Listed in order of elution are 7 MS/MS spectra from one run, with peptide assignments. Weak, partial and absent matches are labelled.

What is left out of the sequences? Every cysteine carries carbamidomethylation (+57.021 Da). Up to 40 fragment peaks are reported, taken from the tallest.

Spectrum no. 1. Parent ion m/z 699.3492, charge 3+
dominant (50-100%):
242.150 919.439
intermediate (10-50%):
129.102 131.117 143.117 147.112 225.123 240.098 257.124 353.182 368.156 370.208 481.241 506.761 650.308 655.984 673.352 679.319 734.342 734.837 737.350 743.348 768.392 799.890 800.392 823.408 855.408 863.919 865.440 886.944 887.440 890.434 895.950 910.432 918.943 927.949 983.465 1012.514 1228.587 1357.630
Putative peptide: unidentified

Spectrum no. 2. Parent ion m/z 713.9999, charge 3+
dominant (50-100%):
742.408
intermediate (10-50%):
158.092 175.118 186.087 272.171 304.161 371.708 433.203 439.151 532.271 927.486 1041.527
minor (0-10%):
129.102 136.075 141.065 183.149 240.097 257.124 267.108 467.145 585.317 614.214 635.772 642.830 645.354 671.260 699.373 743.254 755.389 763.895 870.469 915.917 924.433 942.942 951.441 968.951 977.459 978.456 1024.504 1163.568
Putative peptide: NAAGEFELDKNGQPIVEER, carrying an aluminium ion in place of three protons (+23.958 Da) at an undetermined site [fairly high]
Fragment annotation:
- 158.092: a2+
- 175.118: y1+
- 186.087: b2+
- 240.097: b3-NH3+
- 257.124: b3+
- 304.161: y2+
- 371.708: y6++
- 433.203: y3+
- 439.151: a5+
- 467.145: b5+
- 532.271: y4+
- 585.317: y10++
- 614.214: b6+
- 635.772: b12++
- 642.830: y11++
- 645.354: y5+
- 699.373: y12++
- 742.408: y6+
- 743.254: b7+
- 763.895: y13++
- 870.469: y7+
- 927.486: y8+
- 968.951: y17-H2O++
- 1024.504: y9-NH3+
- 1041.527: y9+

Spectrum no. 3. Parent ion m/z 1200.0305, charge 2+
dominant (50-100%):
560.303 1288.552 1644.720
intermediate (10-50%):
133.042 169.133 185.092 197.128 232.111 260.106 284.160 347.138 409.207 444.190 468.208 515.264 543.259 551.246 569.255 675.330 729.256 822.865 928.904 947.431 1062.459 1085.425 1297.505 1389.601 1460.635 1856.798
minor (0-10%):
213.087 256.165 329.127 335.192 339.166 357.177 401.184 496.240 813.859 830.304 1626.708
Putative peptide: CVSPVPDPSATPEDE[Methyl]EDPQSTK [low]; or CVSPVPDPSATPEDEE[Methyl]DPQSTK [low]
The doubt is over which residue is modified.
Fragment annotation, assuming the first:
- 133.042: a1+
- 169.133: internal-PV-CO
- 185.092: internal-SP
- 197.128: internal-PV
- 213.087: internal-PD
- 232.111: a2+
- 260.106: b2+
- 284.160: internal-VSP
- 329.127: b3-H2O+
- 335.192: y3+
- 347.138: b3+
- 357.177: internal-PSAT
- 409.207: internal-PVPD
- 444.190: b4+
- 468.208: internal-PDPSA
- 515.264: a5+
- 543.259: b5+
- 560.303: y5+
- 569.255: internal-PDPSAT
- 675.330: y6+
- 729.256: internal-PEDE[Methyl]ED
- 813.859: y15-H2O++
- 822.865: y15++
- 928.904: y17++
- 947.431: y8+
- 1062.459: y9+
- 1288.552: y11+
- 1389.601: y12+
- 1460.635: y13+
- 1626.708: y15-H2O+
- 1644.720: y15+
- 1856.798: y17+

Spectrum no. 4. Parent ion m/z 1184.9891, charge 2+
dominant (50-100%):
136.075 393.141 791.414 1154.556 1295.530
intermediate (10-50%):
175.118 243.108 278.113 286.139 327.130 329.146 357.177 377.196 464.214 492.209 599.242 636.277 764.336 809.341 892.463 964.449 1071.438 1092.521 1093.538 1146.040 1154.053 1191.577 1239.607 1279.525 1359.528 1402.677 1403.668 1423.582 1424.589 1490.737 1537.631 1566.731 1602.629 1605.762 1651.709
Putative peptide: YNDVYINGAPM[Dioxidation]NDM[Oxidation]ESGQFR [very low]
Fragment annotation:
- 136.075: imm. Y
- 175.118: y1+
- 243.108: internal-NGA
- 278.113: b2+
- 329.146: internal-NDV
- 393.141: b3+
- 464.214: a4+
- 492.209: b4+
- 1295.530: y11-CH4SO+
- 1359.528: y11+
- 1423.582: y13-CH4SO+
- 1424.589: y13-CH4SO+ M+1
- 1537.631: y14-CH4SO+

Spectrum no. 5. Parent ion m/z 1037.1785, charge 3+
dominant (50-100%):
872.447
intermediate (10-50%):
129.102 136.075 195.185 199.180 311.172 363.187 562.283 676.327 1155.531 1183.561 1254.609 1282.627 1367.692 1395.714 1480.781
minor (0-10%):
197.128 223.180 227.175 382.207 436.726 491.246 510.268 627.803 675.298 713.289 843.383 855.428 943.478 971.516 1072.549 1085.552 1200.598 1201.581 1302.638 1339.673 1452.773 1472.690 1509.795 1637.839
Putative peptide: unidentified

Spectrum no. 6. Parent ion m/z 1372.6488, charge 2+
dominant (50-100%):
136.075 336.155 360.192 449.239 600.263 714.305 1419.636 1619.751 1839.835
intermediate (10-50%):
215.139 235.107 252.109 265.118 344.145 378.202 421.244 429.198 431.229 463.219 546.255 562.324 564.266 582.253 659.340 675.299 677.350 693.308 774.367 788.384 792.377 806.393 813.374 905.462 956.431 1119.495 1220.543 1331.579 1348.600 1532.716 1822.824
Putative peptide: LTYALDEVGYSIAQTYE[Methyl]VNHTEE[Methyl]A [low]; or LTYALDEVGYSIAQTYE[Methyl]VNHTE[Methyl]EA [low]
The doubt is over which residue is modified.
Fragment annotation, assuming the first:
- 136.075: imm. Y
- 215.139: b2+
- 235.107: internal-YA
- 252.109: internal-NH
- 265.118: internal-TY
- 336.155: internal-TYA
- 344.145: y3-H2O+
- 360.192: b3-H2O+
- 378.202: b3+
- 421.244: a4+
- 429.198: internal-ALDE
- 431.229: b4-H2O+
- 449.239: b4+
- 463.219: internal-YALD
- 562.324: b5+
- 582.253: y5-H2O+
- 600.263: y5+
- 659.340: b6-H2O+
- 677.350: b6+
- 714.305: y6+
- 788.384: b7-H2O+
- 806.393: b7+
- 813.374: y7+
- 905.462: b8+
- 956.431: y8+
- 1119.495: y9+
- 1220.543: y10+
- 1331.579: y11-NH3+
- 1348.600: y11+
- 1419.636: y12+
- 1532.716: y13+
- 1619.751: y14+
- 1822.824: y16-NH3+
- 1839.835: y16+

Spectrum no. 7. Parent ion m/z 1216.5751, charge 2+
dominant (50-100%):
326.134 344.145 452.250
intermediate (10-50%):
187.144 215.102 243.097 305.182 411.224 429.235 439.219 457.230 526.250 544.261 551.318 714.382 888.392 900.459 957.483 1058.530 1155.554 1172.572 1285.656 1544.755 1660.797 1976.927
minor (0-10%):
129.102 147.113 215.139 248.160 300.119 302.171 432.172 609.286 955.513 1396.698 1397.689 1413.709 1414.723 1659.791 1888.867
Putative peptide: [Delta:H(2)C(2)]-SETISTQDMQLNTGWYVFGTK [fairly high]
Mods: an acetaldehyde adduct on the N-terminus
Share of listed intensity explained: 94%
Cleavages seen: 18 of 20
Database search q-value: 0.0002
Fragment annotation:
- 129.102: y1-H2O+
- 147.113: y1+
- 187.144: internal-TI-CO
- 215.102: a2+
- 215.139: internal-TI
- 243.097: b2+
- 248.160: y2+
- 302.171: internal-TIS
- 305.182: y3+
- 326.134: b3-H2O+
- 344.145: b3+
- 429.235: a4+
- 432.172: internal-STQD
- 439.219: b4-H2O+
- 452.250: y4+
- 457.230: b4+
- 526.250: b5-H2O+
- 544.261: b5+
- 551.318: y5+
- 714.382: y6+
- 888.392: b8+
- 900.459: y7+
- 957.483: y8+
- 1058.530: y9+
- 1155.554: y10-NH3+
- 1172.572: y10+
- 1285.656: y11+
- 1396.698: y12-NH3+
- 1397.689: y12-NH3+ M+1
- 1413.709: y12+
- 1414.723: y12+ M+1
- 1544.755: y13+
- 1659.791: y14+
- 1660.797: y14+ M+1

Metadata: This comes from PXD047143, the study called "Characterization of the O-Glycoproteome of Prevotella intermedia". Sample species: Prevotella intermedia ATCC 25611 = DSM 20706. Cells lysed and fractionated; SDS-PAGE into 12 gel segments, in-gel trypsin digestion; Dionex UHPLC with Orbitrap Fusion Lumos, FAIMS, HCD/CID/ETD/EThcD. enzyme=trypsin. The instrument used was Orbitrap Fusion Lumos.